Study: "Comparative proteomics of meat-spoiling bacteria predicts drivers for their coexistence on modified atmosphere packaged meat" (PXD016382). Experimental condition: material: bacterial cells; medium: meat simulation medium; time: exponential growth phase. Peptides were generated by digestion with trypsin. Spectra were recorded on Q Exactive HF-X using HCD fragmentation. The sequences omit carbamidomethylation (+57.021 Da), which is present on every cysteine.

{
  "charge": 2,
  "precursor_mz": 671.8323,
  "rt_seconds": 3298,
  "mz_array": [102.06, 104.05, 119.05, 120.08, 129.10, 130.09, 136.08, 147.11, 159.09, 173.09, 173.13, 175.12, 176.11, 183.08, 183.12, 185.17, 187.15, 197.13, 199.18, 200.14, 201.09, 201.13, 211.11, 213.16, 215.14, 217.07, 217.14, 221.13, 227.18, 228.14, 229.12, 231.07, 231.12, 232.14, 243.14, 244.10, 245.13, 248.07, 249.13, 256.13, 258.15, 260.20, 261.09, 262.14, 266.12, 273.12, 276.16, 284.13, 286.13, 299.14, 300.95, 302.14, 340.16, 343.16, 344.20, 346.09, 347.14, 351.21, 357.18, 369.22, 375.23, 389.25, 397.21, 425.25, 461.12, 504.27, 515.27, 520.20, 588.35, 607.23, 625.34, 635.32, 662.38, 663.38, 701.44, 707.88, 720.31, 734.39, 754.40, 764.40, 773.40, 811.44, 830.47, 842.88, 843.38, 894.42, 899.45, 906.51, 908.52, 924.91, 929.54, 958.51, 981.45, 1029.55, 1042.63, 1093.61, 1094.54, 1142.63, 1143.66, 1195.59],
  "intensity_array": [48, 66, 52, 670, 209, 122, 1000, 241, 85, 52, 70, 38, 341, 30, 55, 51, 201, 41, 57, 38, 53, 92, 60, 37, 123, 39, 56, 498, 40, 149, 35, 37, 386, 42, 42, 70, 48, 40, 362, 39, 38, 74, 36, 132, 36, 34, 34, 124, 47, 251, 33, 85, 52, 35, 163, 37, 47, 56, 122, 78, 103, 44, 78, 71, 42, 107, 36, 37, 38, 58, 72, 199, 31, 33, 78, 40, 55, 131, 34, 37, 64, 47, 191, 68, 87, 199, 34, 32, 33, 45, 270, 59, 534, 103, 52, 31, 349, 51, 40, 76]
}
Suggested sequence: FTLSCVMEIDK
Certainty: confident
PTMs: only the fixed ones
Theoretical neutral mass: 1341.6309 Da
Matched intensity: 42%
Bonds covered: 10 of 10
Protein: Ribonuclease R (rnr, A0A1D2JW07)
Explained peaks: y1 at 147.11; y2 at 262.14; y3 at 375.23; y4 at 504.27; y5 at 635.32; y6 at 734.39; y7 at 894.42; y8 at 981.45; y9 at 1094.54; y10 at 1195.59; b2 at 249.13; y1-18 at 129.10; y1-17 at 130.09; b2-18 at 231.12; b3-18 at 344.20; a2 at 221.13; int. CVME at 520.20; imm(E) at 102.06; imm(M) at 104.05; imm(F) at 120.08